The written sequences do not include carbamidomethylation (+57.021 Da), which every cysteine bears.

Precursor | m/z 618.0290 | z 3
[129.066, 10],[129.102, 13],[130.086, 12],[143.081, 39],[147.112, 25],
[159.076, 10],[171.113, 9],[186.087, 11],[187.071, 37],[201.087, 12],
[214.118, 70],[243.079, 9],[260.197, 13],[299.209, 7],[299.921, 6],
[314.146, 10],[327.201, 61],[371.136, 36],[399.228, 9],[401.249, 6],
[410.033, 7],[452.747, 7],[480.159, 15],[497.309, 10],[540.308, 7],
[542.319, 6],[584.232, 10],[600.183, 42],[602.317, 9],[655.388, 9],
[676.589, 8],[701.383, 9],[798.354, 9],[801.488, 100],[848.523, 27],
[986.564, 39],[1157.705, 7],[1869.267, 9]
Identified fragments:
  129.066 internal GA
  129.102 y1-18
  130.086 y1-17
  143.081 b1
  147.112 y1
  171.113 internal LG
  186.087 internal GQ
  214.118 b2
  260.197 y2
  299.209 a3
  327.201 b3
  401.249 y7^2
  497.309 b5
  655.388 internal PMSLLL
  801.488 y7
  986.564 y9
Sequences that fit: {"[+43.0058]-VAILGAAGGIGQPMSLLLK": "tentative, 40%"}
Precursor neutral mass: 1851.065 Da

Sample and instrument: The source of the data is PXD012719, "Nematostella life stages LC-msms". organism=Nematostella vectensis. Proteins were digested with trypsin. Data acquired on Q Exactive. Multiply charged fragments may be listed at their singly charged m/z, since the data were charge-deconvoluted.